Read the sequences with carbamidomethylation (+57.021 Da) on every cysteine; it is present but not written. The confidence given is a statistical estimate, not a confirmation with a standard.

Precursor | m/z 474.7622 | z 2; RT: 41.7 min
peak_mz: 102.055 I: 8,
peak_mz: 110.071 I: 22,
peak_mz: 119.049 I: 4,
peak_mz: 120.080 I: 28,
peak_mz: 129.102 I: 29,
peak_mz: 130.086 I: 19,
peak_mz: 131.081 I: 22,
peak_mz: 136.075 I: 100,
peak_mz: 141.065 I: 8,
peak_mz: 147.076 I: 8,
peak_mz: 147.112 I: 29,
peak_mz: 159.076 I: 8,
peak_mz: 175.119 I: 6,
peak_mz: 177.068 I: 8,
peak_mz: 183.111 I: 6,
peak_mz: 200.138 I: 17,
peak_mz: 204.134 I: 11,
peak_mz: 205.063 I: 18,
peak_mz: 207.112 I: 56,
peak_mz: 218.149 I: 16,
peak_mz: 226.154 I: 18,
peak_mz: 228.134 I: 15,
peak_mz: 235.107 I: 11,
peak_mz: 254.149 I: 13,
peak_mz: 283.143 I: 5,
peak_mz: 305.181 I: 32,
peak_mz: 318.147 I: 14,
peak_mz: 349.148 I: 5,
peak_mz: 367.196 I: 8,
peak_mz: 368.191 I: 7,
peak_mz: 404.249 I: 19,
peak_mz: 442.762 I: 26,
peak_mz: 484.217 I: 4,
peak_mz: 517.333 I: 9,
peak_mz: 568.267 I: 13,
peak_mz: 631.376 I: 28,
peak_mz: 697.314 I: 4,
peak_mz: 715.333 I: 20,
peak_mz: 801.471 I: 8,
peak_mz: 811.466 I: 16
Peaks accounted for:
ion	m/z
y1	147.112
y2	218.149
y3	305.181
y4	404.249
y5	517.333
y6	631.376
b2	205.063
b3	318.147
y1-18	129.102
y1-17	130.086
y2-18	200.138
b2-64	141.065
b3-64	254.149
b4-64	368.191
a2	177.068
p-64^2	442.762
Best candidate: M[Oxidation]GINIVSAK (prob. 99%)
Mods: oxidation on M1 | Mass error: -1.2 ppm | Share of listed intensity explained: 42% | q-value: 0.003 | Order not fixed by the main ion series: M1-G2

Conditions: Protein digestion was performed with trypsin. Tandem mass spectra were obtained on Q Exactive by means of HCD fragmentation.